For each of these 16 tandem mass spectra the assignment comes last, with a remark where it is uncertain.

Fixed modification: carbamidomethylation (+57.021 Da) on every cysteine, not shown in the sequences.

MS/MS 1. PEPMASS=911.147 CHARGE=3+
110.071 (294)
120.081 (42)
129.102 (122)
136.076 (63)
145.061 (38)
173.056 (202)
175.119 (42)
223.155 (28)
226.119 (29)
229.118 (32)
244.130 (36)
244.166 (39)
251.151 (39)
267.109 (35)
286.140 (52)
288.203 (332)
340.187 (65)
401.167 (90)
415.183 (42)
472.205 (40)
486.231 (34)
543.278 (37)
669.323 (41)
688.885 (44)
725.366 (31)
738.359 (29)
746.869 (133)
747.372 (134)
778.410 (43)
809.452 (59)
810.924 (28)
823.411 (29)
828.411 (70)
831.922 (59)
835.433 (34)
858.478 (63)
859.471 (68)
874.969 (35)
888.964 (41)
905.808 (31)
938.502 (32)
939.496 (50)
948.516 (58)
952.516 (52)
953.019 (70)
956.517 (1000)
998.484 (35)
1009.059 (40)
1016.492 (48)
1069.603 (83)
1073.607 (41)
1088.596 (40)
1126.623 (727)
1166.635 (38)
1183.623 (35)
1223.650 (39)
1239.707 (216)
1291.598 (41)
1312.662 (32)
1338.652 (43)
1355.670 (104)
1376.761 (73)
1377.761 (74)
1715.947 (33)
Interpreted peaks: 175.119 is y1+, 288.203 is y2+, 859.471 is y7+, 956.517 is y8+, 1069.603 is y9+, 1126.623 is y10+, 1239.707 is y11+, 1376.761 is y12+, 688.885 is y12++, 1715.947 is y15+, 858.478 is y15++, 952.516 is y17++, 1009.059 is y18++, 1223.650 is y22++, 938.502 is y8-H2O+, 939.496 is y8-NH3+, 669.323 is b12-NH3++, 223.155 is int(HI-CO), 229.118 is int(ID), 244.130 is int(DK), 251.151 is int(HI), 267.109 is int(EH), 286.140 is int(STP), 340.187 is int(PLE), 415.183 is int(IDAD), 110.071 is H immonium, 953.019 is y17++ 13C, 1377.761 is y12+ 13C
Interpretation: (+42.01)-EIDADKISTPLEHIGIPSQQIDLR picked at isotope +1
Posterior probability: 99%
Also possible: none
Monoisotopic mass: 2729.4236 Da | Backbone bonds with an ion: 12 of 23 | Order taken from the database: E1-I2, D3-K6, S8-T9, P10-E12, S18-D22

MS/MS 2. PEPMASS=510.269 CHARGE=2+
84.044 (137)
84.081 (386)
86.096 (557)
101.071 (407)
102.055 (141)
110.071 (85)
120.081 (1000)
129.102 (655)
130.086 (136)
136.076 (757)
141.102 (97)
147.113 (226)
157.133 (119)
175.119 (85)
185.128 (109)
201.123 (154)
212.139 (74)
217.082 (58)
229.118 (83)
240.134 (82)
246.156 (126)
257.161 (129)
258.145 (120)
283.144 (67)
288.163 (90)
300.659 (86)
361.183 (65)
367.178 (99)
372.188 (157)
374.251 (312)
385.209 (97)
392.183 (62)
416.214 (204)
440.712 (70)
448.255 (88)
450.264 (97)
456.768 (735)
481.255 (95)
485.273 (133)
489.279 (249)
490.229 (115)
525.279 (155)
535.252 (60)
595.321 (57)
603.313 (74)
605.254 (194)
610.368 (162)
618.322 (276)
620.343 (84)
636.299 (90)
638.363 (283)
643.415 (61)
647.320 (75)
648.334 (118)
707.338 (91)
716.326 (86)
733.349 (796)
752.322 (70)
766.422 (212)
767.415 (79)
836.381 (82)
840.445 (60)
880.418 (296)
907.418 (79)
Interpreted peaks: 175.119 is y1+, 246.156 is y2+, 374.251 is y3+, 489.279 is y4+, 618.322 is y5+, 185.128 is b2+, 300.659 is y5-H2O++, 157.133 is a2+, 84.044 is E-H2O immonium, 84.081 is K-NH3 immonium, 86.096 is L/I immonium, 102.055 is E immonium
Interpretation: ALESEN(+0.98)KAR picked at isotope +1
Posterior probability: 90%
Also possible: none
Monoisotopic mass: 1017.5091 Da | Backbone bonds with an ion: 6 of 8 | Order taken from the database: A1-L2, E3-S4

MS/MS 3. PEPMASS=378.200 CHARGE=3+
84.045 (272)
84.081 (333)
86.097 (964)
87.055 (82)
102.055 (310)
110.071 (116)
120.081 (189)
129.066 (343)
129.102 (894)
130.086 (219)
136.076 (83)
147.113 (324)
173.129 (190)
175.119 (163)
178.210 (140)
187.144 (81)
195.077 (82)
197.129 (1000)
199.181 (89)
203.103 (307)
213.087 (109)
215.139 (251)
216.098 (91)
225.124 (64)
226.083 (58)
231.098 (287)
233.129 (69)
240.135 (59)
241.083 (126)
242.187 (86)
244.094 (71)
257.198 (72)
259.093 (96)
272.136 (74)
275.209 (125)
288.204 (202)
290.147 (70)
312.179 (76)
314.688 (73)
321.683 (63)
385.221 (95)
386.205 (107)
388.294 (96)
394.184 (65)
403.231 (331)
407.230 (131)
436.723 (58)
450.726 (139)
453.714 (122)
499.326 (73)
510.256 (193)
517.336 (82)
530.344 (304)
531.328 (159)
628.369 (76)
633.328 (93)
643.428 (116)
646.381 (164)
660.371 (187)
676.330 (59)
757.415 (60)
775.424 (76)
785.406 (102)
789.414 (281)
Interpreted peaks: 288.204 is y2+, 403.231 is y3+, 531.328 is y4+, 660.371 is y5+, 789.414 is y6+, 510.256 is y8++, 215.139 is b2+, 385.221 is y3-H2O+, 386.205 is y3-NH3+, 321.683 is y5-H2O++, 450.726 is y7-H2O++, 197.129 is b2-H2O+, 187.144 is a2+, 84.045 is E-H2O immonium, 84.081 is K-NH3 immonium, 86.097 is L/I immonium, 102.055 is E immonium
Interpretation: LTEEEKN(+0.98)RL
Posterior probability: 99%
Also possible: none
Monoisotopic mass: 1131.5772 Da | Backbone bonds with an ion: 7 of 8 | Order taken from the database: R8-L9

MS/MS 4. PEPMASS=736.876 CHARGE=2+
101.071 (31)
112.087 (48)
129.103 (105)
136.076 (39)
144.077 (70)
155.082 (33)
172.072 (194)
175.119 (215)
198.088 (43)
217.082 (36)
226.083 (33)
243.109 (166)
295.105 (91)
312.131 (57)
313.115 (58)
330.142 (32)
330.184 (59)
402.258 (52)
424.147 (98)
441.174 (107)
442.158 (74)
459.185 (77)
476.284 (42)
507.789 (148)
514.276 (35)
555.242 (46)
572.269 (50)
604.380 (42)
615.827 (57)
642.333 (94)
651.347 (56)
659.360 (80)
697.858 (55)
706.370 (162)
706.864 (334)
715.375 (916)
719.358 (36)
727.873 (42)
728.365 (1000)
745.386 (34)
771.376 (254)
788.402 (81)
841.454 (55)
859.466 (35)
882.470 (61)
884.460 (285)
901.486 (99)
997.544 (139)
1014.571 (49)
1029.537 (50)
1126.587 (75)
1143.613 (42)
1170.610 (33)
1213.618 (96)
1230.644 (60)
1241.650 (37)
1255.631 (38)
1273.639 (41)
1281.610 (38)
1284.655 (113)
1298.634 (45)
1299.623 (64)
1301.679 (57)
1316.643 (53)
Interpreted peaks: 175.119 is y1+, 402.258 is y3+, 659.360 is y5+, 788.402 is y6+, 901.486 is y7+, 1014.571 is y8+, 507.789 is y8++, 1143.613 is y9+, 1230.644 is y10+, 615.827 is y10++, 1301.679 is y11+, 651.347 is y11++, 1298.634 is b11+, 514.276 is y4-NH3+, 642.333 is y5-NH3+, 771.376 is y6-NH3+, 884.460 is y7-NH3+, 997.544 is y8-NH3+, 1126.587 is y9-NH3+, 1213.618 is y10-NH3+, 1284.655 is y11-NH3+, 1281.610 is b11-NH3+, 727.873 is precursor-H2O++, 728.365 is precursor-NH3++, 217.082 is int(SE), 101.071 is Q immonium, 112.087 is R-NH3 immonium, 1299.623 is b11+ 13C
Interpretation: (+42.01)-Q(+0.98)ASEIIEQEARR
Posterior probability: 90%
Also possible: none
Monoisotopic mass: 1471.7267 Da | Backbone bonds with an ion: 9 of 11 | Order taken from the database: Q8-E9, A10-R11

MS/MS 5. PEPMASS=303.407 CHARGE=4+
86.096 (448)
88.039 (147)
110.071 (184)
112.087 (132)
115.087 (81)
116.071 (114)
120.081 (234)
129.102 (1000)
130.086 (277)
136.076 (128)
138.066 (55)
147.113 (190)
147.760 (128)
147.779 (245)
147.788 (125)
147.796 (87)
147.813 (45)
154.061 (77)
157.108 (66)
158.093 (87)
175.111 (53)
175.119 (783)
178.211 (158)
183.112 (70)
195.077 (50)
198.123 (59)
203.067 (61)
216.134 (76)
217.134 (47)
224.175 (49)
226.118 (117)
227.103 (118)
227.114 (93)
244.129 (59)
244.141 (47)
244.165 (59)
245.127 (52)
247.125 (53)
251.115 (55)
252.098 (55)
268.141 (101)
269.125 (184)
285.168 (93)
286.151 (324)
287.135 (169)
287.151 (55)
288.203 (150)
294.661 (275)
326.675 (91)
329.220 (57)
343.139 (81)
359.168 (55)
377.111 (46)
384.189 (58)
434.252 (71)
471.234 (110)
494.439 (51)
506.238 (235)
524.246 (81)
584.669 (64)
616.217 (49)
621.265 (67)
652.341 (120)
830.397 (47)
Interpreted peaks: none
Interpretation: none found

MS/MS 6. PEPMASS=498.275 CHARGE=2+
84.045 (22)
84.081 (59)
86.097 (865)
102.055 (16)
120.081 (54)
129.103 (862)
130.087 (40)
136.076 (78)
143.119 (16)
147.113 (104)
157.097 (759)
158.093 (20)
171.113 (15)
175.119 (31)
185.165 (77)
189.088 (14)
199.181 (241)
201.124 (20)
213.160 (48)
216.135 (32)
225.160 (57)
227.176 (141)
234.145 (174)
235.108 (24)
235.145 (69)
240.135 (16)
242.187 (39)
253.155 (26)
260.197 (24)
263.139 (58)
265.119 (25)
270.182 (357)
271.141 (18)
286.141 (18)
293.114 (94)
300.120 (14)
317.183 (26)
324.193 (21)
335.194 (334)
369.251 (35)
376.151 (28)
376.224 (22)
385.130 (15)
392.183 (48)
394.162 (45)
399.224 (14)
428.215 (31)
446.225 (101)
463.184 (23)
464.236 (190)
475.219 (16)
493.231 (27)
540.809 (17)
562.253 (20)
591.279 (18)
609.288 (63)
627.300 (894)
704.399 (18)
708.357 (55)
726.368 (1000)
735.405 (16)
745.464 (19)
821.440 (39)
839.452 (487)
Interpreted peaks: 147.113 is y1+, 234.145 is y2+, 335.194 is y3+, 464.236 is y4+, 627.300 is y5+, 726.368 is y6+, 839.452 is y7+, 129.103 is y1-H2O+, 130.087 is y1-NH3+, 216.135 is y2-H2O+, 317.183 is y3-H2O+, 446.225 is y4-H2O+, 609.288 is y5-H2O+, 708.357 is y6-H2O+, 821.440 is y7-H2O+, 185.165 is int(LV-CO), 189.088 is int(TS), 213.160 is int(LV), 235.145 is int(VY-CO), 263.139 is int(VY), 265.119 is int(YE-CO), 293.114 is int(YE), 376.151 is int(YET-H2O), 376.224 is int(LVY), 392.183 is int(VYE), 394.162 is int(YET), 493.231 is int(VYET), 84.045 is E-H2O immonium, 84.081 is K-NH3 immonium, 86.097 is L/I immonium, 102.055 is E immonium, 136.076 is Y immonium
Interpretation: (+42.01)-LLVYETSK picked at isotope +1
Posterior probability: 90%
Also possible: none
Monoisotopic mass: 993.5383 Da | Backbone bonds with an ion: 7 of 7 | Order taken from the database: none

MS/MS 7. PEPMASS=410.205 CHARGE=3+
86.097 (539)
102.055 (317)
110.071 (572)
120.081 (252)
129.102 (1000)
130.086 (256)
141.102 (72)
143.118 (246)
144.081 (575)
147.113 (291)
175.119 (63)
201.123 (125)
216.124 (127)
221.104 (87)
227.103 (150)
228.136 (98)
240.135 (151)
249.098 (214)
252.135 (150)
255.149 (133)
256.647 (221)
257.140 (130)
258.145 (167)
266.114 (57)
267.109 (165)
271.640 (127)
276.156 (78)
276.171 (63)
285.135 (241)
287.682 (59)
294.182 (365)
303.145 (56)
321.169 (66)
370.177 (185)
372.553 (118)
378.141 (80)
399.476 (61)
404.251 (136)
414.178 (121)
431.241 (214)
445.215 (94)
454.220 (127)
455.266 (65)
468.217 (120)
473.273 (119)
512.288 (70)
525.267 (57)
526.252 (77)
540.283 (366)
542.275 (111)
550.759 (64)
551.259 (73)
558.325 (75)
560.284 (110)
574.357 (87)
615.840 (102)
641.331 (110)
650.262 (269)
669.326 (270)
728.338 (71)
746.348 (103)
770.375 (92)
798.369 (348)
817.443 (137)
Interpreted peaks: none
Interpretation: not identified

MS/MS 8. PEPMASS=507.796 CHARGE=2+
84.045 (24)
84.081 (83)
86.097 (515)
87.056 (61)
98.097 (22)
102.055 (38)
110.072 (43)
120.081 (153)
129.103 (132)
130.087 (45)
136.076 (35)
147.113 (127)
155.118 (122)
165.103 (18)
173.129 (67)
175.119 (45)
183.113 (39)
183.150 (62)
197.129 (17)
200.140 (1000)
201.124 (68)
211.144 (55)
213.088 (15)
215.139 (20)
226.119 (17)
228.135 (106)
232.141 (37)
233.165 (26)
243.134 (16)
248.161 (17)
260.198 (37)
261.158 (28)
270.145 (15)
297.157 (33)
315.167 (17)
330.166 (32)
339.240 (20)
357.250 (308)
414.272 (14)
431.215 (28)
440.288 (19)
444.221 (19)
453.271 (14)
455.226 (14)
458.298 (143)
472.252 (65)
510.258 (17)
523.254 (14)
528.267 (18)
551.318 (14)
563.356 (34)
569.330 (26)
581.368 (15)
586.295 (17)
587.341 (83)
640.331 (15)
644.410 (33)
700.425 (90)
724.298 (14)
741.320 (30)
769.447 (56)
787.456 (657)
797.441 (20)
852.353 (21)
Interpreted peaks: 147.113 is y1+, 787.456 is y7+, 228.135 is b2+, 569.330 is b5+, 797.441 is b7+, 129.103 is y1-H2O+, 130.087 is y1-NH3+, 201.124 is y2-NH3+, 315.167 is y3-H2O+, 769.447 is y7-H2O+, 551.318 is b5-H2O+, 200.140 is a2+, 84.045 is Q-NH3 immonium, 84.081 is K-NH3 immonium, 86.097 is L/I immonium
Interpretation: QVLIDIN(+0.98)AK
Posterior probability: 98%
Also possible: none
Monoisotopic mass: 1013.5757 Da | Backbone bonds with an ion: 4 of 8 | Order taken from the database: Q1-V2, L3-D5, I6-N7

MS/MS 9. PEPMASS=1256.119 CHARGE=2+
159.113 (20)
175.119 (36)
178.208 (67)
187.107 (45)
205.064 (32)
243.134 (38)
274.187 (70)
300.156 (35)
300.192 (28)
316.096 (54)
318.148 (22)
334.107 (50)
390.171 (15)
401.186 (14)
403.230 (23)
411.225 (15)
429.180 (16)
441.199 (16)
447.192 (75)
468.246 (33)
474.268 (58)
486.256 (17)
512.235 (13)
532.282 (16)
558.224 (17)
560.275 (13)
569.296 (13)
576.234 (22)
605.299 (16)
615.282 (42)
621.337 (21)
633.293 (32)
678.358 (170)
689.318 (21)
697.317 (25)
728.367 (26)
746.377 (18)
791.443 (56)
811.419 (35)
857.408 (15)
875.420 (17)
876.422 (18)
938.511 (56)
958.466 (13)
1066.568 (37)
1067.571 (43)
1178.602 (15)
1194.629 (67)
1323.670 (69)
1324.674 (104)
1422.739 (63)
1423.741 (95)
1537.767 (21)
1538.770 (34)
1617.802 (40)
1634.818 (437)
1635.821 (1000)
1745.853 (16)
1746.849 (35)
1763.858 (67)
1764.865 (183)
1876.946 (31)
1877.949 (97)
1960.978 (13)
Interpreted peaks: 175.119 is y1+, 274.187 is y2+, 403.230 is y3+, 474.268 is y4+, 621.337 is y5+, 678.358 is y6+, 791.443 is y7+, 938.511 is y8+, 1066.568 is y9+, 1194.629 is y10+, 1323.670 is y11+, 1422.739 is y12+, 1537.767 is y13+, 1634.818 is y14+, 1763.858 is y15+, 1876.946 is y16+, 187.107 is b2+, 300.192 is b3+, 486.256 is b5+, 633.293 is b6+, 746.377 is b7+, 875.420 is b8+, 1617.802 is y14-NH3+, 1745.853 is y15-H2O+, 1746.849 is y15-NH3+, 411.225 is b4-H2O+, 468.246 is b5-H2O+, 569.296 is b6-CH4SO+, 615.282 is b6-H2O+, 728.367 is b7-H2O+, 811.419 is b8-CH4SO+, 857.408 is b8-H2O+, 159.113 is a2+, 605.299 is a6+, 205.064 is int(GM(+15.99)), 243.134 is int(LE), 300.156 is int(LEG), 316.096 is int(EGM(+15.99)-H2O), 318.148 is int(GM(+15.99)L), 334.107 is int(EGM(+15.99)), 390.171 is int(M(+15.99)LE), 441.199 is int(EPDV), 447.192 is int(LEGM(+15.99)), 697.317 is int(PDVEQQ), 876.422 is b8+ 13C, 1067.571 is y9+ 13C, 1324.674 is y11+ 13C, 1423.741 is y12+ 13C, 1538.770 is y13+ 13C, 1635.821 is y14+ 13C, 1764.865 is y15+ 13C, 1877.949 is y16+ 13C
Interpretation: SVLEGM(+15.99)LEPDVEQQFLGFAEVR picked at isotope +2
Posterior probability: 99%
Also possible: none
Monoisotopic mass: 2508.2206 Da | Backbone bonds with an ion: 19 of 21 | Order taken from the database: S1-V2, E4-G5

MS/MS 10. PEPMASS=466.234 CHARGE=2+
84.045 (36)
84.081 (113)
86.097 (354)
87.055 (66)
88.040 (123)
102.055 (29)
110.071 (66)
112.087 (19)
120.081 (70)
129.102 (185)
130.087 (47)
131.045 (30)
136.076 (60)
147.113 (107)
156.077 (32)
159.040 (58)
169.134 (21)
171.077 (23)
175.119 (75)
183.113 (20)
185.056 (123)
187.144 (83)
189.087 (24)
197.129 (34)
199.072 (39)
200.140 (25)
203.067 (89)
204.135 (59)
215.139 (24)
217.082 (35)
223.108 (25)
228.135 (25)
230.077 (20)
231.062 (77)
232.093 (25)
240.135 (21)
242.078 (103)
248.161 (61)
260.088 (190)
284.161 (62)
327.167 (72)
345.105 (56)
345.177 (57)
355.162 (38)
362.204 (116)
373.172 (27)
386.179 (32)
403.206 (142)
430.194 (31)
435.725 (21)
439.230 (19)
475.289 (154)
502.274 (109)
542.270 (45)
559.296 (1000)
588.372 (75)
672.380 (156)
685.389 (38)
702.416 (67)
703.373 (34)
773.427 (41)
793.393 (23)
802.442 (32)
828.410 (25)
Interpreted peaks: 175.119 is y1+, 403.206 is y3+, 502.274 is y4+, 559.296 is y5+, 672.380 is y6+, 773.427 is y7+, 386.179 is y3-NH3+, 542.270 is y5-NH3+, 86.097 is L/I immonium, 87.055 is N immonium, 88.040 is D immonium, 112.087 is R-NH3 immonium
Interpretation: (+42.01)-DTLGVNNR picked at isotope +1
Posterior probability: 90%
Also possible: none
Monoisotopic mass: 929.4567 Da | Backbone bonds with an ion: 6 of 7 | Order taken from the database: none

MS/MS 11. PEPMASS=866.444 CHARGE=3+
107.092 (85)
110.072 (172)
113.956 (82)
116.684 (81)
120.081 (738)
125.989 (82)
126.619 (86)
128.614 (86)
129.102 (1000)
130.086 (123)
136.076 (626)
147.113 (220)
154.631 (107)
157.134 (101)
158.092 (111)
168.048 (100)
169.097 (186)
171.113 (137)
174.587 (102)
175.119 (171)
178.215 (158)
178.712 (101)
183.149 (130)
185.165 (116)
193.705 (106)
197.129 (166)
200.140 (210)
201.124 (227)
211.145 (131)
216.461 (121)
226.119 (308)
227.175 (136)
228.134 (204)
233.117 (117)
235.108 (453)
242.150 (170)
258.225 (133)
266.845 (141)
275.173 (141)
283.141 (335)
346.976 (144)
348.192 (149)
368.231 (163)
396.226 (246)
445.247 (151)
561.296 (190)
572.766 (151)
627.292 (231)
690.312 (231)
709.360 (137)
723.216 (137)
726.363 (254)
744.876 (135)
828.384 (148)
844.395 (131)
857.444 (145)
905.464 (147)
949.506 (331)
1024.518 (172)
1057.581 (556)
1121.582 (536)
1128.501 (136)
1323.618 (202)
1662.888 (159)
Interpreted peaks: none
Interpretation: no peptide assigned

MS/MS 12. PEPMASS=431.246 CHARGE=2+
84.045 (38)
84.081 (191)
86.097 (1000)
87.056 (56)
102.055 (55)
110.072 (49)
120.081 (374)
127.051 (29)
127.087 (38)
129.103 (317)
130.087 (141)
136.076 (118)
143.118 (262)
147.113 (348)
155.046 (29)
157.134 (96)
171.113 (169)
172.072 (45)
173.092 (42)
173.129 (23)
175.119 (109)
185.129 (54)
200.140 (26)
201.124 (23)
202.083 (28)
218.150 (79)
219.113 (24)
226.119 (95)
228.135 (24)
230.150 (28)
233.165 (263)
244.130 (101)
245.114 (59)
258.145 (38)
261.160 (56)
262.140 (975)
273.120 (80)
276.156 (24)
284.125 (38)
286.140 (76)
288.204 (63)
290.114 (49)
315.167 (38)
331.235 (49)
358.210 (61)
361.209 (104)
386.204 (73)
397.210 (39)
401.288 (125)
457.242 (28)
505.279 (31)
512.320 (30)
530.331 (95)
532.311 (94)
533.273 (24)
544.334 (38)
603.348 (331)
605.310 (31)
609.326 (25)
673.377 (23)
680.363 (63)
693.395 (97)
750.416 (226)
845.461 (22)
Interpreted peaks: none
Interpretation: unassigned

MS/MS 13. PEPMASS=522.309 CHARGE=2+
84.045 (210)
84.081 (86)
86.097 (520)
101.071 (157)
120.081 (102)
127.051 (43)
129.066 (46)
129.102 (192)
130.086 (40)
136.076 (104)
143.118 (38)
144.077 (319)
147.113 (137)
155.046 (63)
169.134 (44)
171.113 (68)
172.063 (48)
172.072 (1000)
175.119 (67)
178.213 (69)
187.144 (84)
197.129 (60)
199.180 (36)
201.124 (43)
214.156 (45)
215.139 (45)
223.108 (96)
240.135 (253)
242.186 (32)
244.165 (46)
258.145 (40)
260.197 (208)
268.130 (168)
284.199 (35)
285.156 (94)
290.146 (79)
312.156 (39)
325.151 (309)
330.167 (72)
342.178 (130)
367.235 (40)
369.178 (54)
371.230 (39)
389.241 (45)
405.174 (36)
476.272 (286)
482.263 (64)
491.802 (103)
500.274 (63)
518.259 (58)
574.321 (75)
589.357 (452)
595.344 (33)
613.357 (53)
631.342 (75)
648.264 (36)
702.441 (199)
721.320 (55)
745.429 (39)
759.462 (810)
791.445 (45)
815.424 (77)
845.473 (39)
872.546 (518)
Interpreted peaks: 175.119 is y1+, 476.272 is y4+, 589.357 is y5+, 702.441 is y6+, 759.462 is y7+, 872.546 is y8+, 172.063 is b1+, 258.145 is y2-H2O+, 371.230 is y7-H2O++, 84.045 is E-H2O immonium, 86.097 is L/I immonium
Interpretation: (+42.01)-EIGILTVTR
Posterior probability: 99%
Also possible: none
Monoisotopic mass: 1042.6023 Da | Backbone bonds with an ion: 6 of 8 | Order taken from the database: T6-T8

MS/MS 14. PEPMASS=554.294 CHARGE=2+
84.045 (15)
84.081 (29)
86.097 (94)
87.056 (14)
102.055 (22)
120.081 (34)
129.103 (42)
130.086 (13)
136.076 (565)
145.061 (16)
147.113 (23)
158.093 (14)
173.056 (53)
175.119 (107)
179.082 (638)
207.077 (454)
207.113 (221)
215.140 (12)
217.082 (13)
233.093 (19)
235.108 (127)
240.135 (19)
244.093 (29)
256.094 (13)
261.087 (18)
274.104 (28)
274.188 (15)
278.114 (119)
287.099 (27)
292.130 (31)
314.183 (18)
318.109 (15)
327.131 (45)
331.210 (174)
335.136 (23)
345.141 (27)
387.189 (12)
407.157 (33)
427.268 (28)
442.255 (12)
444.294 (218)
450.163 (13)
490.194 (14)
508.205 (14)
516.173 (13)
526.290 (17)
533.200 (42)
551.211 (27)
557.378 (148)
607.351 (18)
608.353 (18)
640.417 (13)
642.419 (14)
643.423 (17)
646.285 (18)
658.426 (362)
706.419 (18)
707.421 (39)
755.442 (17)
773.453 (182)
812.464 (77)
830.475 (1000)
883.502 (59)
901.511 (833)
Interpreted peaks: 175.119 is y1+, 274.188 is y2+, 331.210 is y3+, 444.294 is y4+, 557.378 is y5+, 658.426 is y6+, 773.453 is y7+, 830.475 is y8+, 901.511 is y9+, 158.093 is y1-NH3+, 314.183 is y3-NH3+, 427.268 is y4-NH3+, 640.417 is y6-H2O+, 755.442 is y7-H2O+, 812.464 is y8-H2O+, 883.502 is y9-H2O+, 442.255 is y9-H2O++, 145.061 is int(GD-CO), 173.056 is int(GD), 215.140 is int(TI), 217.082 is int(DT), 244.093 is int(AGD), 256.094 is int(GDT-H2O), 274.104 is int(GDT), 345.141 is int(AGDT), 387.189 is int(GDTI), 86.097 is L/I immonium, 136.076 is Y immonium
Interpretation: (+42.01)-YAGDTILGVR picked at isotope +1
Posterior probability: 90%
Also possible: none
Monoisotopic mass: 1105.5768 Da | Backbone bonds with an ion: 9 of 9 | Order taken from the database: none

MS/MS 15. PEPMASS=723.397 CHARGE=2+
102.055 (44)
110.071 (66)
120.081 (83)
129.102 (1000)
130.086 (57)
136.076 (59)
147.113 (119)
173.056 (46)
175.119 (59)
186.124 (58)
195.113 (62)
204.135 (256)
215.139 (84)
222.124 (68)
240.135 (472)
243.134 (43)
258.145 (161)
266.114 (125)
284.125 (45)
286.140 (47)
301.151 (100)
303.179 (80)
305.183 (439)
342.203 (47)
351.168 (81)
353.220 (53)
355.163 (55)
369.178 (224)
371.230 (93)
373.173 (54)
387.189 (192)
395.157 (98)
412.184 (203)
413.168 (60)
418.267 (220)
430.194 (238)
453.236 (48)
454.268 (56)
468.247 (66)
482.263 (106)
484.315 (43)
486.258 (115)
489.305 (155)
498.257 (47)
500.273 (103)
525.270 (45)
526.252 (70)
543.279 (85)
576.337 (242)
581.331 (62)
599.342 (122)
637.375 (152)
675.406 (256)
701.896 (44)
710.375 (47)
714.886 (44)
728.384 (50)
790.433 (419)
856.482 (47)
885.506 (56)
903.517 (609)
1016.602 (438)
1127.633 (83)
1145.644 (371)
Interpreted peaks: 147.113 is y1+, 204.135 is y2+, 305.183 is y3+, 418.267 is y4+, 489.305 is y5+, 576.337 is y6+, 675.406 is y7+, 790.433 is y8+, 903.517 is y9+, 1016.602 is y10+, 1145.644 is y11+, 637.375 is y12++, 129.102 is y1-H2O+, 130.086 is y1-NH3+, 186.124 is y2-H2O+, 885.506 is y9-H2O+, 1127.633 is y11-H2O+, 215.139 is int(LT), 240.135 is int(KE-H2O), 243.134 is int(EI), 258.145 is int(KE), 342.203 is int(ILD), 353.220 is int(KEI-H2O), 371.230 is int(KEI), 373.173 is int(DVSA), 484.315 is int(KEIL), 102.055 is E immonium
Interpretation: (+42.01)-EKEILDVSALTGK picked at isotope +1
Posterior probability: 90%
Also possible: none
Monoisotopic mass: 1443.7821 Da | Backbone bonds with an ion: 12 of 12 | Order taken from the database: none

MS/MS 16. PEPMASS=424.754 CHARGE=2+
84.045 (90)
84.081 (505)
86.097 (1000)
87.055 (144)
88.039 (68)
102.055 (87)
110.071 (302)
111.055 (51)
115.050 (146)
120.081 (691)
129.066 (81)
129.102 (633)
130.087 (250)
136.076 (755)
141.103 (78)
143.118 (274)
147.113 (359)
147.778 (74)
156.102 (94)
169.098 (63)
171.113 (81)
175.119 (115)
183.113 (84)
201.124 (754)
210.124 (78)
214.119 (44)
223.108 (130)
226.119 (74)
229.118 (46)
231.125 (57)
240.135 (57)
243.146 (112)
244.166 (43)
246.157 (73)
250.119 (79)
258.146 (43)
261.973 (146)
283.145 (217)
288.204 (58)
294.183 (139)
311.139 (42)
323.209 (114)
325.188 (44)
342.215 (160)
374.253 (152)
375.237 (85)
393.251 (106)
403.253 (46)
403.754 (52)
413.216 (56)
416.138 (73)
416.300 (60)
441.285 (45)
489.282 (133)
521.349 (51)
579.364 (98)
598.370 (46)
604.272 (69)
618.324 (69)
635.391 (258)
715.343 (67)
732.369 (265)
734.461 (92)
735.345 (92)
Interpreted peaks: 147.113 is y1+, 294.183 is y2+, 393.251 is y3+, 521.349 is y4+, 635.391 is y5+, 734.461 is y6+, 129.102 is y1-H2O+, 130.087 is y1-NH3+, 375.237 is y3-H2O+, 84.081 is K-NH3 immonium, 87.055 is N immonium, 120.081 is F immonium
Interpretation: (+42.01)-AVNKVFK picked at isotope +1
Posterior probability: 90%
Also possible: none
Monoisotopic mass: 846.4963 Da | Backbone bonds with an ion: 6 of 6 | Order taken from the database: none

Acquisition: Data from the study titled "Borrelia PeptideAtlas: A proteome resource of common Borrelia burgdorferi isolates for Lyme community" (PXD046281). The sample was obtained from Borreliella burgdorferi.